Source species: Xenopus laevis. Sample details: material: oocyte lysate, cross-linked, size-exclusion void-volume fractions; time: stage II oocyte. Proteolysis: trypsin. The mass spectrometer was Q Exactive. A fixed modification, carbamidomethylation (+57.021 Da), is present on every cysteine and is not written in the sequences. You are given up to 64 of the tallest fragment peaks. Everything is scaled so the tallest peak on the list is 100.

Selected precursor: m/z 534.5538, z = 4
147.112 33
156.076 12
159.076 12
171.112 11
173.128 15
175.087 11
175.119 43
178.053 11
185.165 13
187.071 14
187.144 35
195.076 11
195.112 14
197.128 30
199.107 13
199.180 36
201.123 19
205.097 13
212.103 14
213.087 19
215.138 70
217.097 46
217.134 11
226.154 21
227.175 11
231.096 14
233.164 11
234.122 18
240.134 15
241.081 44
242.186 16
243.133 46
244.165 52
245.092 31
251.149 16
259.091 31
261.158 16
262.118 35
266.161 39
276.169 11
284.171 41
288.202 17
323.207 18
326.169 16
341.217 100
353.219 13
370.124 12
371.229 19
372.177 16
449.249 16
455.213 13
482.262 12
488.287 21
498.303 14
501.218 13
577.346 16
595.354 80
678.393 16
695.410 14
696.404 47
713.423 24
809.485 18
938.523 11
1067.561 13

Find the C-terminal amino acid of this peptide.
Lysine (K).

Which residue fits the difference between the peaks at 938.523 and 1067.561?
The step is 129.038; glutamate (E) has residue mass 129.043 and matches it.

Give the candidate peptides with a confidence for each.
LKEIQTILEEEITPTIHK
Probability correct: 0.99
Could also be: none

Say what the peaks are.
- y5, 595.354
- y6, 696.404
- y2, 284.171
- y2-H2O, 266.161
- y1, 147.112
- b6, 713.423
- b3, 371.229
- y7, 809.485
- y5-H2O, 577.346
- internal-LEE, 372.177
- b2, 242.186
- internal-PTIH, 449.249
- y6-H2O, 678.393
- y4, 498.303
- b6-H2O, 695.410
- y9, 1067.561
- internal-LEEE, 501.218
- b3-H2O, 353.219
- y8, 938.523